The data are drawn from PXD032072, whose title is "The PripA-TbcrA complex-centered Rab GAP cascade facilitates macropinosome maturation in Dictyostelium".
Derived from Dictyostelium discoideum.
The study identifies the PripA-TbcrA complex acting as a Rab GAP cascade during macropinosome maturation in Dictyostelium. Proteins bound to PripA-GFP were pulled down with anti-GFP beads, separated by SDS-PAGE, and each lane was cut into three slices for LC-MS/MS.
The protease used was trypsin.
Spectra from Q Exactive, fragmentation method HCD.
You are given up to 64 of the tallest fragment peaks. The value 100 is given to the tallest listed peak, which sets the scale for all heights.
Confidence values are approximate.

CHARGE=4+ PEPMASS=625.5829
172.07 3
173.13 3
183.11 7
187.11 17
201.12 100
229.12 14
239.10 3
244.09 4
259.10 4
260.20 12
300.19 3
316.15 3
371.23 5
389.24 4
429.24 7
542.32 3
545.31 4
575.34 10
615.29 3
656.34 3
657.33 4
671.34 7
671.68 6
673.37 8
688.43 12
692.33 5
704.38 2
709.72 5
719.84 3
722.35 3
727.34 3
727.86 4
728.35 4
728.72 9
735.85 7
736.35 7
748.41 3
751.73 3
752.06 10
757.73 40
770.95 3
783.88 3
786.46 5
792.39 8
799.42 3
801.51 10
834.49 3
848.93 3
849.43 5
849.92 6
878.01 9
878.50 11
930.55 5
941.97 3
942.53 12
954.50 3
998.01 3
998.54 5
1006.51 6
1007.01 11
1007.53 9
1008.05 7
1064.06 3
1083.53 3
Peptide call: DLSGNEESKRPENLEILK[Carboxymethyl]EIK
Match probability: 0.75
Observed mass: 2498.302 Da
Annotation:
172.07 3 = int. GN
173.13 3 = unknown
183.11 7 = unknown
187.11 17 = unknown
201.12 100 = a2
229.12 14 = b2
239.10 3 = unknown
244.09 4 = int. NE
259.10 4 = int. SGN
260.20 12 = y2
300.19 3 = int. LK[Carboxymethyl]
316.15 3 = b3
371.23 5 = y3-H2O
389.24 4 = y3
429.24 7 = int. LK[Carboxymethyl]E
542.32 3 = int. EILK[Carboxymethyl]
545.31 4 = unknown
575.34 10 = y4
615.29 3 = unknown
656.34 3 = unknown
657.33 4 = unknown
671.34 7 = unknown
671.68 6 = unknown
673.37 8 = unknown
688.43 12 = y5
692.33 5 = unknown
704.38 2 = unknown
709.72 5 = y17+++
719.84 3 = b13-H2O++
722.35 3 = unknown
727.34 3 = unknown
727.86 4 = unknown
728.35 4 = unknown
728.72 9 = y18+++
735.85 7 = unknown
736.35 7 = unknown
748.41 3 = unknown
751.73 3 = unknown
752.06 10 = unknown
757.73 40 = y19+++
770.95 3 = unknown
783.88 3 = unknown
786.46 5 = unknown
792.39 8 = unknown
799.42 3 = unknown
801.51 10 = y6
834.49 3 = y13++
848.93 3 = unknown
849.43 5 = unknown
849.92 6 = unknown
878.01 9 = y14++
878.50 11 = y14++ isotope
930.55 5 = y7
941.97 3 = unknown
942.53 12 = y15++
954.50 3 = unknown
998.01 3 = unknown
998.54 5 = y16-NH3++
1006.51 6 = unknown
1007.01 11 = unknown
1007.53 9 = unknown
1008.05 7 = unknown
1064.06 3 = y17++
1083.53 3 = unknown